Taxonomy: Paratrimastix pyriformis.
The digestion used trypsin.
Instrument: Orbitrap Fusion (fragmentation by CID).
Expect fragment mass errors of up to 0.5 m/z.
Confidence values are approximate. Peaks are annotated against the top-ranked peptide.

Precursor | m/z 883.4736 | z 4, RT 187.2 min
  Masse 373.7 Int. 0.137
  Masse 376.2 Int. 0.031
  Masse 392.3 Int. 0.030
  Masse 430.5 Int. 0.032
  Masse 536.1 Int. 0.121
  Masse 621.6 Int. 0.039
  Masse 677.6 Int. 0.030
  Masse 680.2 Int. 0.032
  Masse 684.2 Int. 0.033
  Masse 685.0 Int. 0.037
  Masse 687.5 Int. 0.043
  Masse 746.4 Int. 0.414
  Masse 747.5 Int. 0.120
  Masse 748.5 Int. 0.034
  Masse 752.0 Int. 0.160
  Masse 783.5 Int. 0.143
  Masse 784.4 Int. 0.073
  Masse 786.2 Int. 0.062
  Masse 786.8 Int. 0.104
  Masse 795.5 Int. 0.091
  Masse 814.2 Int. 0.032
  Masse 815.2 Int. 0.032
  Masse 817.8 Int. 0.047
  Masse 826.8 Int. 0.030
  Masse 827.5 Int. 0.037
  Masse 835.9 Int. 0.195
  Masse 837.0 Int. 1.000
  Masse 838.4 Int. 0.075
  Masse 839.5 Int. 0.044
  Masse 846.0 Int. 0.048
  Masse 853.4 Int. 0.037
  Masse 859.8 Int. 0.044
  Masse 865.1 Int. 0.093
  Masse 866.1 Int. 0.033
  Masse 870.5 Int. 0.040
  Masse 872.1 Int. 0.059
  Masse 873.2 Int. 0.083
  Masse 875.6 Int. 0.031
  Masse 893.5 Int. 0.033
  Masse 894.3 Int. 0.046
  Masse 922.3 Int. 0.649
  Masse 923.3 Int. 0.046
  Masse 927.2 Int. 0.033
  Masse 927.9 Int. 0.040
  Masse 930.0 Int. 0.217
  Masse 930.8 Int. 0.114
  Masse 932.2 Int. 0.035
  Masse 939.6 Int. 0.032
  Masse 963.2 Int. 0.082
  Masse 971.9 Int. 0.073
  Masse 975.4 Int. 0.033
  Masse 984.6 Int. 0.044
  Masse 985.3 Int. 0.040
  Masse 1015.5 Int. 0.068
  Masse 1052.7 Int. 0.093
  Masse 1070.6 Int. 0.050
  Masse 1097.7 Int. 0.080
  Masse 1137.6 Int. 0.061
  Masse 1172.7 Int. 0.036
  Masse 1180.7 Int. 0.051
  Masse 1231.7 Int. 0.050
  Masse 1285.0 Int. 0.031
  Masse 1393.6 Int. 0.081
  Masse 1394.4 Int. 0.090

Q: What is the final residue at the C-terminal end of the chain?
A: K = lysine.

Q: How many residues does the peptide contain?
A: 27 residues in total.

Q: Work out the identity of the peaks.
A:
373.7,y4++
376.2,y1
536.1,y2
746.4,y4
747.5,y4 isotope
752.0,b12++
783.5,b5
784.4,b5 isotope
786.8,b13-H2O++ or b13-NH3++
795.5,b13++
835.9,b14-H2O++
837.0,y11++
870.5,b6
873.2,b15++
893.5,y12++
922.3,y13++
930.0,b16++
1052.7,b8-H2O
1070.6,b8
1180.7,y18++
1393.6,b23++

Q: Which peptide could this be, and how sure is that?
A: [TMT6plex]-VELLVSSITSDESVGLPYQYFDLPLC[Carbamidomethyl]K[TMT6plex] - almost certain